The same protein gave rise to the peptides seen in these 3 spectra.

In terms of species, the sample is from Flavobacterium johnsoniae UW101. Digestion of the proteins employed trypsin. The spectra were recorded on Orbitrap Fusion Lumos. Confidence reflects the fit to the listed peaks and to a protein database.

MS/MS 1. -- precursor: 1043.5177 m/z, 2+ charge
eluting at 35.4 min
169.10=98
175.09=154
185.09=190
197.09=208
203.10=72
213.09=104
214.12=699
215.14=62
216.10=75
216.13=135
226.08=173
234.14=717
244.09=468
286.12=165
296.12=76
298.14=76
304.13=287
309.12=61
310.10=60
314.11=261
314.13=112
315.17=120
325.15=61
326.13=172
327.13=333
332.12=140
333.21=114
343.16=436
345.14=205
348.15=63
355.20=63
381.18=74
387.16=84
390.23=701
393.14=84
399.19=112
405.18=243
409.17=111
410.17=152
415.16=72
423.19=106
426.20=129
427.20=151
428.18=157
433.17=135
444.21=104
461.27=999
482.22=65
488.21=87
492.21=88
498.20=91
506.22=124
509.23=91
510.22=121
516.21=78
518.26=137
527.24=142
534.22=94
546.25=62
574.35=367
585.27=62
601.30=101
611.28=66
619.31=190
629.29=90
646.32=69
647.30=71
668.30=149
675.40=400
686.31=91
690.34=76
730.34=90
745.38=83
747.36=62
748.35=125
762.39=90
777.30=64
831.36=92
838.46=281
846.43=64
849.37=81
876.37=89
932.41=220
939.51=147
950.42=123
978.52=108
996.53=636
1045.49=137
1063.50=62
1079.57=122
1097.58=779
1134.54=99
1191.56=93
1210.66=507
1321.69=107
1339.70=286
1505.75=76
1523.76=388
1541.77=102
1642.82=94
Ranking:
  VNETTW(+15.99)ELTGTYTIAGVSK | strong
Assignments: 185.09 -> TT-H2O internal | 197.09 -> b2-NH3 | 203.10 -> TT internal | 214.12 -> b2 | 215.14 -> LT internal | 216.10 -> NE-CO internal | 216.13 -> y2-H2O | 226.08 -> NE-H2O internal | 234.14 -> y2 | 244.09 -> NE internal | 286.12 -> TW(+15.99)-H2O internal | 304.13 -> TW(+15.99) internal | 314.11 -> W(+15.99)E-H2O internal | 315.17 -> a3 | 325.15 -> b3-H2O | 326.13 -> b3-NH3 | 327.13 -> NET-H2O internal | 332.12 -> W(+15.99)E internal | 333.21 -> y3 | 343.16 -> b3 | 345.14 -> NET internal | 387.16 -> TTW(+15.99)-H2O internal | 390.23 -> y4 | 405.18 -> TTW(+15.99) internal | 415.16 -> TW(+15.99)E-H2O internal | 423.19 -> TGTY internal | 426.20 -> b4-H2O | 433.17 -> TW(+15.99)E internal | 444.21 -> b4 | 461.27 -> y5 | 527.24 -> b5-H2O | 534.22 -> ETTW(+15.99) internal | 546.25 -> TW(+15.99)EL internal | 574.35 -> y6 | 675.40 -> y7 | 762.39 -> y14-H2O++ | 838.46 -> y8 | 876.37 -> b7 | 939.51 -> y9 | 978.52 -> y10-H2O | 996.53 -> y10 | 1079.57 -> y11-H2O | 1097.58 -> y11 | 1210.66 -> y12 | 1321.69 -> y13-H2O | 1339.70 -> y13 | 1523.76 -> y14-H2O | 1541.77 -> y14 | 1642.82 -> y15

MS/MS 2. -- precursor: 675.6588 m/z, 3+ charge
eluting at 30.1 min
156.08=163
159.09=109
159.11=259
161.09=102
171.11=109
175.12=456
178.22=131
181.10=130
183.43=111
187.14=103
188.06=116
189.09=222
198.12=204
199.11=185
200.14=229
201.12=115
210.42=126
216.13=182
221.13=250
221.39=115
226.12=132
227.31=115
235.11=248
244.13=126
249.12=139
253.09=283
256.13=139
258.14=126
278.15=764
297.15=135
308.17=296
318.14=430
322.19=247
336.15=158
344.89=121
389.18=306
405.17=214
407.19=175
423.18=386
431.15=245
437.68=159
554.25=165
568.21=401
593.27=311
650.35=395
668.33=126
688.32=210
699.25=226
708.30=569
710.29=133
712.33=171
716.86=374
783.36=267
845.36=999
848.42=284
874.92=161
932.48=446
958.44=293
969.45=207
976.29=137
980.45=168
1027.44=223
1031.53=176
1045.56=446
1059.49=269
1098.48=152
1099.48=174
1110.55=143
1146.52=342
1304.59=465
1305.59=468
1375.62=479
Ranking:
  KSTFSVAGTSTLHDWEMK | very strong
Assignments: 159.09 -> immonium W | 198.12 -> b2-H2O | 199.11 -> b2-NH3 | 216.13 -> b2 | 258.14 -> SVA internal | 278.15 -> y2 | 318.14 -> STF-H2O internal | 336.15 -> STF internal | 389.18 -> y3-H2O | 407.19 -> y3 | 423.18 -> y6++ | 431.15 -> DWE internal | 568.21 -> HDWE internal | 593.27 -> y4 | 650.35 -> b6 | 688.32 -> y12++ | 708.30 -> y5 | 716.86 -> b14++ | 845.36 -> y6 | 958.44 -> y7 | 1059.49 -> y8 | 1146.52 -> y9 | 1304.59 -> y11 | 1305.59 -> y11 iso1 | 1375.62 -> y12

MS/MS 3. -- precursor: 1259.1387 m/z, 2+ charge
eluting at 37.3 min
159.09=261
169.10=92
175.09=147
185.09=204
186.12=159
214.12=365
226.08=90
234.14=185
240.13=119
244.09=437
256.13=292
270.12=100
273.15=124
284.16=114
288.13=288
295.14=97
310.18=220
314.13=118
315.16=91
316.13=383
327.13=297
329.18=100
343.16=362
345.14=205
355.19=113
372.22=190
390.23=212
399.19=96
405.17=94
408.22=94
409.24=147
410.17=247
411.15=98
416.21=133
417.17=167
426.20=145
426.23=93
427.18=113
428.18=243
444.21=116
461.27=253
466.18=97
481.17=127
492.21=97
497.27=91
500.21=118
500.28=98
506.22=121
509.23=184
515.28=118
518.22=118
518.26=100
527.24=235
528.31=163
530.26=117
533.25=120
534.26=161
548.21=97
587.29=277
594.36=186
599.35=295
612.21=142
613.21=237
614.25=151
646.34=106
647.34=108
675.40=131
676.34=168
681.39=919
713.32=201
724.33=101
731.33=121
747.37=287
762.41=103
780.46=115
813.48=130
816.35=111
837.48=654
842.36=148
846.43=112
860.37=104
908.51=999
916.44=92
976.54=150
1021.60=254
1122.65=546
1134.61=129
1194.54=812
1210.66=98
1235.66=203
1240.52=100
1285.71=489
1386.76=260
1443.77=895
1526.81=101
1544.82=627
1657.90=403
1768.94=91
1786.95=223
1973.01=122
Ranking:
  VNETTWELTGTYTIAGVSK(+57.02)VYK | strong
Assignments: 159.09 -> immonium W | 186.12 -> a2 | 214.12 -> b2 | 226.08 -> NE-H2O internal | 244.09 -> NE internal | 270.12 -> TW-H2O internal | 273.15 -> SK(+57.02) internal | 288.13 -> TW internal | 310.18 -> y2 | 315.16 -> a3 | 316.13 -> WE internal | 327.13 -> NET-H2O internal | 343.16 -> b3 | 345.14 -> NET internal | 372.22 -> VSK(+57.02) internal | 409.24 -> y3 | 416.21 -> a4 | 417.17 -> TWE internal | 426.20 -> b4-H2O | 427.18 -> b4-NH3 | 444.21 -> b4 | 518.22 -> ETTW internal | 527.24 -> b5-H2O | 530.26 -> TWEL internal | 594.36 -> y4 | 681.39 -> y5 | 713.32 -> b6-H2O | 731.33 -> b6 | 780.46 -> y6 | 837.48 -> y7 | 842.36 -> b7-H2O | 860.37 -> b7 | 908.51 -> y8 | 1021.60 -> y9 | 1122.65 -> y10 | 1285.71 -> y11 | 1386.76 -> y12 | 1443.77 -> y13 | 1526.81 -> y14-H2O | 1544.82 -> y14 | 1657.90 -> y15 | 1768.94 -> y16-H2O | 1786.95 -> y16 | 1973.01 -> y17

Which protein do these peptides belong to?
Lipid/polyisoprenoid-binding YceI-like domain-containing protein (Fjoh_1780, A5FJ04).

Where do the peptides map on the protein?
KSTFSVAGTSTLHDWEMK (36-53), VNETTWELTGTYTIAGVSK (118-136), VNETTWELTGTYTIAGVSKVYK (118-139).

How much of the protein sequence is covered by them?
40 of 192 residues, which is 21%.